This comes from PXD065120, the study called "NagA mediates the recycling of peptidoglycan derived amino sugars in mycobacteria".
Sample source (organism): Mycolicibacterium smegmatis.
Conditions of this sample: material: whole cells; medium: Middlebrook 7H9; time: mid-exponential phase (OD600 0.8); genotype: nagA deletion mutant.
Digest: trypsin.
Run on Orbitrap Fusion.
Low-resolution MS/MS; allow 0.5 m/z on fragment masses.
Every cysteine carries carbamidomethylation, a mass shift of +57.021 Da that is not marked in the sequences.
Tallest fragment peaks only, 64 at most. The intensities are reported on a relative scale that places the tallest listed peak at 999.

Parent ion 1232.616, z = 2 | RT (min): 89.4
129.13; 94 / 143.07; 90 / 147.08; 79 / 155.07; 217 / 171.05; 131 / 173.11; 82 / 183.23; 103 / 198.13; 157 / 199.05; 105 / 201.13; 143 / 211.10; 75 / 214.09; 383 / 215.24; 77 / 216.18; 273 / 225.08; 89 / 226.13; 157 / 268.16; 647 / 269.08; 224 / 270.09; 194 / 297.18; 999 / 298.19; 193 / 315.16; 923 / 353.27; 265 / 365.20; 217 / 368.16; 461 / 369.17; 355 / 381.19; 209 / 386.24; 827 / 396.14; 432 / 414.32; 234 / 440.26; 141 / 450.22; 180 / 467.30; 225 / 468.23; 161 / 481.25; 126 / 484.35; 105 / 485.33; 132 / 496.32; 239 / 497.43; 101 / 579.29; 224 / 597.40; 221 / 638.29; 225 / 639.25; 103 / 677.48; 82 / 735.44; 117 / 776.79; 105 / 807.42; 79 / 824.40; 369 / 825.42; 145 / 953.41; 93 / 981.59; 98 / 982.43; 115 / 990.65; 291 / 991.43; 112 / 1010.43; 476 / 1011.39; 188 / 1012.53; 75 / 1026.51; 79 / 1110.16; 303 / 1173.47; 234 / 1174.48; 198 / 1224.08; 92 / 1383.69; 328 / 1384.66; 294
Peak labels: [(147.08, "y1 +K"), (365.20, "y3 +AF"), (638.29, "y6 +GSE"), (824.40, "y8 +GE"), (953.41, "y9 +E"), (1010.43, "y10 +G"), (1173.47, "y11 +Y"), (1383.69, "y13 +PI"), (990.65, "y19++"), (214.09, "b2 +VN"), (315.16, "b3 +T"), (414.32, "b4 +V"), (485.33, "b5 +A"), (129.13, "y1-H2O"), (807.42, "y8-NH3"), (981.59, "y19-H2O++"), (297.18, "b3-H2O"), (396.14, "b4-H2O"), (467.30, "b5-H2O"), (735.44, "b8-NH3"), (386.24, "a4"), (825.42, "y8 isotope"), (1011.39, "y10 isotope"), (1174.48, "y11 isotope"), (1384.66, "y13 isotope")]
Likeliest peptide: VNTVAPGLIDTPIYGEGEGSEAFK
Match probability: 99%
Share of listed intensity explained: 53%; Measured neutral mass: 2463.217 Da; Stretches of unproven order: V1-N2, P6-T11, P12-I13, G17-E18, G19-E21, A22-F23